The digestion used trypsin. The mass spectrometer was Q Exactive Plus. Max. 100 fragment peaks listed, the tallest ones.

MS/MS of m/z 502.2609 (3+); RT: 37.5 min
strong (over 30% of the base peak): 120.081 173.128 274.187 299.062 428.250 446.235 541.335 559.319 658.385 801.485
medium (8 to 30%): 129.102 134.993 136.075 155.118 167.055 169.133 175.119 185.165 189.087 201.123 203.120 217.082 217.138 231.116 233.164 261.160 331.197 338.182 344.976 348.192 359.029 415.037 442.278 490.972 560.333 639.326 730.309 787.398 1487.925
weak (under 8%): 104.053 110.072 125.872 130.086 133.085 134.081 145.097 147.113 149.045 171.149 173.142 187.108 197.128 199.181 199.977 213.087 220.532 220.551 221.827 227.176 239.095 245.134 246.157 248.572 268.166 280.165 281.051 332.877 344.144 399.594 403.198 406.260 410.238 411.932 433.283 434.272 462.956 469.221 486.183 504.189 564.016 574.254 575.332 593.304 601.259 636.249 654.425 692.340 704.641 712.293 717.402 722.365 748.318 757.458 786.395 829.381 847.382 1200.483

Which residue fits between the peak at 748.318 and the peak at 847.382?
Gap of 99.064 observed, consistent with residue mass 99.068 for valine (V).

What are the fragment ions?
- 175.12: y1 +R
- 274.19: y2 +V
- 446.24: y4 +GD
- 559.32: y5 +I
- 280.17: y5(2+)
- 658.39: y6 +V
- 757.46: y7 +V
- 231.12: b2 +VM
- 574.25: b5 +IDD
- 748.32: b7 +SS
- 847.38: b8 +V
- 730.31: b7-H2O
- 829.38: b8-H2O
- 203.12: a2
- 344.14: int(IDD)
- 104.05: imm(M)

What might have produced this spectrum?
VMIDDSSVVIGDVR
Confidence: confident
Other candidates: none

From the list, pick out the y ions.
y1, y2, y4, y5, y6 and y7.

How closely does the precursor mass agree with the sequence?
Theoretical m/z = 502.2607, thus error = +0.4 ppm.

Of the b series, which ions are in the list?
b2, b5, b7 and b8.